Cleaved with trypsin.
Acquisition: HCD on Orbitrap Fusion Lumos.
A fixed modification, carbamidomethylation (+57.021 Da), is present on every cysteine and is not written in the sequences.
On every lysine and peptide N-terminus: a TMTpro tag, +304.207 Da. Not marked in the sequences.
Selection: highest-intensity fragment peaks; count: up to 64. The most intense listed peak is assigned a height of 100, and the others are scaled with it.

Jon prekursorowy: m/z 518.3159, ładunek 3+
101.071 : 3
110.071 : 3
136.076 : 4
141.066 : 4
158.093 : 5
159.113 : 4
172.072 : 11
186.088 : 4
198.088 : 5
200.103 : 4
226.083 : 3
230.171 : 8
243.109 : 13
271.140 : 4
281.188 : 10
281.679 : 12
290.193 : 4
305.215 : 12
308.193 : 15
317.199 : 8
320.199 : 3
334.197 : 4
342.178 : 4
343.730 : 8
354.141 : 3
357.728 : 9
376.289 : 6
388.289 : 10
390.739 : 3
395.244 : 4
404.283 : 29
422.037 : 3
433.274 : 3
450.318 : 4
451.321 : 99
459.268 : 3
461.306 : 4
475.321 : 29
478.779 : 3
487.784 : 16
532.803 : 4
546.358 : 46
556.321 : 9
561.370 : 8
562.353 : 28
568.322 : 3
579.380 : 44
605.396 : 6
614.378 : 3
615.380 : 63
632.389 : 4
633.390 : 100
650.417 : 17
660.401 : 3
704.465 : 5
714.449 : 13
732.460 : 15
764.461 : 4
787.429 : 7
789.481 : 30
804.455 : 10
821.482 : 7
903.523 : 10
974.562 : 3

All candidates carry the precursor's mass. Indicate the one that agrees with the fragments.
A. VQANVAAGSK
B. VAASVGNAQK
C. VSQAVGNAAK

B
The number of matched b and y ions is 2 for A, 14 for B and 4 for C.

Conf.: 0.99
Marked peaks: 451.321 (y1 +K) | 579.380 (y2 +Q) | 290.193 (y2(2+)) | 650.417 (y3 +A) | 764.461 (y4 +N) | 821.482 (y5 +G) | 404.283 (b1 +V) | 475.321 (b2 +A) | 546.358 (b3 +A) | 633.390 (b4 +S) | 732.460 (b5 +V) | 789.481 (b6 +G) | 903.523 (b7 +N) | 974.562 (b8 +A) | 561.370 (y2-H2O) | 562.353 (y2-NH3) | 281.679 (y2-NH3(2+)) | 317.199 (y3-NH3(2+)) | 804.455 (y5-NH3) | 615.380 (b4-H2O) | 714.449 (b5-H2O) | 376.289 (a1) | 605.396 (a4) | 704.465 (a5) | 158.093 (NA-CO internal) | 172.072 (GN internal) | 186.088 (NA internal) | 200.103 (AQ internal) | 243.109 (GNA internal) | 271.140 (VGN internal) | 342.178 (VGNA internal) | 101.071 (imm Q) | 305.215 (cleaved tag)